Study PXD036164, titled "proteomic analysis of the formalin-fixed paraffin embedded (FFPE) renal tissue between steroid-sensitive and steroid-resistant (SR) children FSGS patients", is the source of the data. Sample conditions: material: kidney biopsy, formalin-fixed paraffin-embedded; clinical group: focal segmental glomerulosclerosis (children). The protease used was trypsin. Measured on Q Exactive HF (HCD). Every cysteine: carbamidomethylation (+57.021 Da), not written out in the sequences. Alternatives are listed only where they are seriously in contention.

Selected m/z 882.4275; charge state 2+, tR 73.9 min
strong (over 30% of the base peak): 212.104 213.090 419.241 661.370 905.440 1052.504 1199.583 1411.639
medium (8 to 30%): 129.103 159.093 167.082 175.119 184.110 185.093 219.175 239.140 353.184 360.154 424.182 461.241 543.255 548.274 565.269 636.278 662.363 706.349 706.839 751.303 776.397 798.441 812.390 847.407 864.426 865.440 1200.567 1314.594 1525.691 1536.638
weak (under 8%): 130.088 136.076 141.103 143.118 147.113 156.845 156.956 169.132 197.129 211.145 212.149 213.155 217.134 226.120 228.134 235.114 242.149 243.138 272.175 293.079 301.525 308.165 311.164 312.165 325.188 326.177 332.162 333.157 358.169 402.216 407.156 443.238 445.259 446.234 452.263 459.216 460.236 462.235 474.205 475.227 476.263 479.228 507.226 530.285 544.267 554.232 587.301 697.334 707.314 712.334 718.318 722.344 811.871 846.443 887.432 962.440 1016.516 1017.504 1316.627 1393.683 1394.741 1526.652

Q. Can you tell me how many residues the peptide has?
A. It has 14 residues.

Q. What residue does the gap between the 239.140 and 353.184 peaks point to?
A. The separation is 114.044, consistent with asparagine (N) at residue mass 114.043.

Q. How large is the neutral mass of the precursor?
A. The calculation (m/z − 1.00728) × 2 returns 1762.840 Da.

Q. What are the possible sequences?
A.
  [Formyl]-IPNPDFFEDLEPFR, probability 85%
  other, probability 15%

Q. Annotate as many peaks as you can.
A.
* 212.104 = int PN
* 1411.639 = y11
* 419.241 = y3
* 1052.504 = y8
* 905.440 = y7
* 1199.583 = y9
* 661.370 = y5
* 213.090 = int PD
* 776.397 = y6
* 239.140 = b2
* 548.274 = y4
* 175.119 = y1
* 360.154 = int PDF
* 1314.594 = y10
* 424.182 = int PNPD
* 184.110 = int PN-CO
* 353.184 = b3
* 1525.691 = y12
* 565.269 = b5
* 185.093 = int PD-CO
* 402.216 = y3-NH3
* 325.188 = a3
* 507.226 = int PDFF
* 887.432 = y7-H2O
* 811.871 = y13++
* 712.334 = b6
* 697.334 = y11-H2O++
* 211.145 = a2
* 718.318 = int PNPDFF

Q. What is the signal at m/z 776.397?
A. The signal at m/z 776.397 is annotated y6: the last 6 residues (DLEPFR), charge 1+.

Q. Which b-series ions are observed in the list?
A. b2, b3, b5 and b6.

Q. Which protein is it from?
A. Calnexin (CANX, P27824), residues 402 to 415.

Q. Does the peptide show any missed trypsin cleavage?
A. Missed sites: 0.